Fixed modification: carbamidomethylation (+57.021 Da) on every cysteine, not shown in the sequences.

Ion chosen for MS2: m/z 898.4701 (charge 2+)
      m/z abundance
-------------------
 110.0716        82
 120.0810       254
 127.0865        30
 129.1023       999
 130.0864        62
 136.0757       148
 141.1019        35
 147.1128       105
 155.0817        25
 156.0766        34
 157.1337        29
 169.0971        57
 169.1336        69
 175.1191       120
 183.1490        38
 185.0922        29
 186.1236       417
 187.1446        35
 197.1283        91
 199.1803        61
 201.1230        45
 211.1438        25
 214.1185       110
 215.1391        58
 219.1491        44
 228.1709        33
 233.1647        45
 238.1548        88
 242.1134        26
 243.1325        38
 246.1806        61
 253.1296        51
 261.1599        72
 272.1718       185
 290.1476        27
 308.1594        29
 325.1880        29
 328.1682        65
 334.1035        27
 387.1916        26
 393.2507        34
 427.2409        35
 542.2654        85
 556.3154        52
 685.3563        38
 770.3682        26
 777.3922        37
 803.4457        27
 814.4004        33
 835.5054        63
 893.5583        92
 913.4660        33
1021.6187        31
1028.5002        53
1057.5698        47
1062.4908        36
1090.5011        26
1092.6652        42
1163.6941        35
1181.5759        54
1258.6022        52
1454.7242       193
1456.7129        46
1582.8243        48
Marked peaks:
y1 +K	147.1128
y2 +V	246.1806
y3 +F	393.2507
y4 +Y	556.3154
y5 +E	685.3563
y6 +E	814.4004
y7 +V	913.4660
y8 +D	1028.5002
y10 +MV	1258.6022
y12 +PV	1454.7242
y13 +K	1582.8243
b2 +NV	214.1185
y1-H2O	129.1023
y1-NH3	130.0864
y2-H2O	228.1709
b3-NH3	325.1880
a2	186.1236
internal PVM	328.1682
internal PVMV	427.2409
internal PVMVD	542.2654
F immonium	120.0810
Y immonium	136.0757
Proposed sequence: NVKPVMVDVEEYFVK
Posterior probability: 0.99
Competing matches: none close
Modifications: none
Formula: C83H130N18O24S
Monoisotopic mass: 1794.9226 Da
Bond coverage: 11 of 14
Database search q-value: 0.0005
Observed mass: 1794.926 Da

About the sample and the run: The study's record names Spodoptera frugiperda and Trichoplusia ni. Sample conditions: strain: Sf21; material: cells; extract: tryptic peptides, high pH reversed-phase prefractionated; method: MaxQuant Andromeda peak list, HCD FTMS. The peptides come from proteins digested with trypsin. These are deconvoluted peaks, so an ion of higher charge, the precursor included, can appear at its 1+ m/z.